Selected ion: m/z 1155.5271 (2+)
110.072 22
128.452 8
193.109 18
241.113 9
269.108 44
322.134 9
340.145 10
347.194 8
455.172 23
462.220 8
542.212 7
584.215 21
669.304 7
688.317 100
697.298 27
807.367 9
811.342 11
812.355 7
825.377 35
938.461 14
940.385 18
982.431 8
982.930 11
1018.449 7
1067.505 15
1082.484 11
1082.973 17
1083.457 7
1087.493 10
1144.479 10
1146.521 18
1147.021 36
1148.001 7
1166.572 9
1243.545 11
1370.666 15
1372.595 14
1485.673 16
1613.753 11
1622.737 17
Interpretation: HMADEINEGFVEIHPEDAEK
Est. probability: 0.99
Mods: none | Elemental formula: C99H148N26O36S | Precursor error: +5.5 ppm | Explained intensity: 85% | Bond coverage: 14 of 19 | Residues whose order the peaks leave open: H1-M2, G9-F10, P15-E16, A18-K20
Assignments:
mz,ion
688.317,y6
269.108,b2
1147.021,parent-17^2
825.377,y7
697.298,b6
455.172,b4
110.072,immonium H
584.215,b5
1146.521,parent-18^2
940.385,b8
1622.737,b14
1485.673,b13
1370.666,y12
1067.505,y9
1372.595,b12
938.461,y8
811.342,b7
1243.545,b11
982.930,b17^2 isotope
1613.753,y14
1144.479,b10
340.145,b3
322.134,b3-18
1166.572,y10
241.113,a2
462.220,y4
982.431,b17^2
347.194,y3
669.304,a6
542.212,internal-PEDAE

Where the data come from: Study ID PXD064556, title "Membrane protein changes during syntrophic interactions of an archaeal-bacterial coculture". Species in the dataset: Nitratidesulfovibrio vulgaris str. Hildenborough and Methanococcus maripaludis S2. Stationary-phase cells pelleted, washed, sonicated in Tris; 100 µg protein reduced, alkylated and trypsin-digested by protein aggregation capture; peptides analysed by EASY nanoLC1000 with Orbitrap Exploris 480 MS/MS, label-free. Experimental condition: material: whole cells; medium: CCMA medium, anaerobic, 37 °C; time: stationary phase. For digestion, trypsin was used. Mass spectrometer Orbitrap Exploris 480, fragmentation HCD.